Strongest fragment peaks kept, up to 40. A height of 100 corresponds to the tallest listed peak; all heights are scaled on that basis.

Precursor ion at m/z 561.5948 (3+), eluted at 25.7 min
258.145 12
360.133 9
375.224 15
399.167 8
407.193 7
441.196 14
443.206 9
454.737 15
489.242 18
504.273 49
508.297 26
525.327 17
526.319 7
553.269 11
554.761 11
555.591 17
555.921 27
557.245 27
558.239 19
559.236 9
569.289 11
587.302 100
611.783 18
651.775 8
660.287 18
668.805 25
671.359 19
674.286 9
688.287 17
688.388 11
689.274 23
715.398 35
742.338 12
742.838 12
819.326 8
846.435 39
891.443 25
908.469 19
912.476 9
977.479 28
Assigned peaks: y3+ +VEK at 375.224, y5+ +PD at 587.302, y6+ +K at 715.398, y7+ +M at 846.435, y8+ +M at 977.479, y8++ at 489.242, y9++ +M at 554.761, y10++ +N at 611.783, y11++ +N at 668.805, y12++ +F at 742.338, y2-H2O+ at 258.145, y5-H2O+ at 569.289, y11-NH3++ at 660.287, b4-H2O+ at 443.206, b5-H2O+ at 557.245, b6-H2O+ at 688.287, b6-NH3+ at 689.274, b7-H2O+ at 819.326, parent-H2O+++ at 555.591, parent-NH3+++ at 555.921, int(NNM) at 360.133, int(PDVE) at 441.196, y12++ iso1 at 742.838
Top candidate: QAFNNMMMKPDVEK (99%)
Mods: none | Molecular formula: C71H115N19O22S3 | Precursor mass error: -0.0 ppm | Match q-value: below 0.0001 | Measured neutral mass: 1681.763 Da | Residues whose order the peaks leave open: Q1-A2, P10-D11, V12-K14

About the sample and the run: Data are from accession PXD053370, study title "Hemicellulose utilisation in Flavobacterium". The sample derives from Flavobacterium sp. F52. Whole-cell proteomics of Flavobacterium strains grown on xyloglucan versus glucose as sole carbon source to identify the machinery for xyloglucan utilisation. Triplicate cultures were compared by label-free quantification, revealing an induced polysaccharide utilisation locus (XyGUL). Experimental condition: strain: DSM2064 (UW101); material: whole cells; medium: minimal A medium with xyloglucan. The proteins were cleaved with trypsin. MS instrument: Orbitrap Fusion.